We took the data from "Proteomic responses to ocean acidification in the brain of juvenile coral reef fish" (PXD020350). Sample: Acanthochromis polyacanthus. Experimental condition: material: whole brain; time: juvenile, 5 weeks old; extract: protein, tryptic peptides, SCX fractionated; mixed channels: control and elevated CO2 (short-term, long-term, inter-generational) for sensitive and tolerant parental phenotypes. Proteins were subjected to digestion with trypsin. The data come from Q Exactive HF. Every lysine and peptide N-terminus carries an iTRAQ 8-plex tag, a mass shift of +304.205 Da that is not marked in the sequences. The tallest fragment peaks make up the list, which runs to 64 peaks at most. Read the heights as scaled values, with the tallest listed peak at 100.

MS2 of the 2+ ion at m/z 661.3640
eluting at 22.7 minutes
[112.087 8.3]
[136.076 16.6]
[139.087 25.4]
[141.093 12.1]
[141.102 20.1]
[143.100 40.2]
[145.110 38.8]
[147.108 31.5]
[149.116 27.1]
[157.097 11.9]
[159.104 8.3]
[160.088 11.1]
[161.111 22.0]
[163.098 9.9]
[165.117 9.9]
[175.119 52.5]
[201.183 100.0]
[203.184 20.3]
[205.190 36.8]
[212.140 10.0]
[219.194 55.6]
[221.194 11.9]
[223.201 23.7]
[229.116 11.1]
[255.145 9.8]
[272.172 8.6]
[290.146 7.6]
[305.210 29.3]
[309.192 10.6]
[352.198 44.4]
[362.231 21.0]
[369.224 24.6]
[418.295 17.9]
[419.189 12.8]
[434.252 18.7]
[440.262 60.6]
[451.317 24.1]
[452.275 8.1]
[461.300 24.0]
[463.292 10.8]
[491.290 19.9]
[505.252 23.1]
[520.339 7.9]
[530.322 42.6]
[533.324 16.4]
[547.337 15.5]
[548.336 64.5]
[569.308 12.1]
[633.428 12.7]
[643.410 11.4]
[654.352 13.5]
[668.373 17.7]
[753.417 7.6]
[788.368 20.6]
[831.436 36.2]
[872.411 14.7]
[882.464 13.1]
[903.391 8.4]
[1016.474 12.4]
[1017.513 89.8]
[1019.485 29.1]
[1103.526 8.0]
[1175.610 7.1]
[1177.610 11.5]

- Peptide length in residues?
  The peptide is 8 residues long.

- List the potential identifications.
  WYVEAPPR [99%]

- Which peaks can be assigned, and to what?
  175.119 y1
272.172 y2
369.224 y3
440.262 y4
569.308 y5
668.373 y6
831.436 y7
491.290 b1
654.352 b2
753.417 b3
882.464 b4
255.145 y2-NH3
352.198 y3-NH3
463.292 a1
112.087 R-NH3 immonium
136.076 Y immonium
305.210 whole tag

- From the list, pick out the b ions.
  b1, b2, b3 and b4.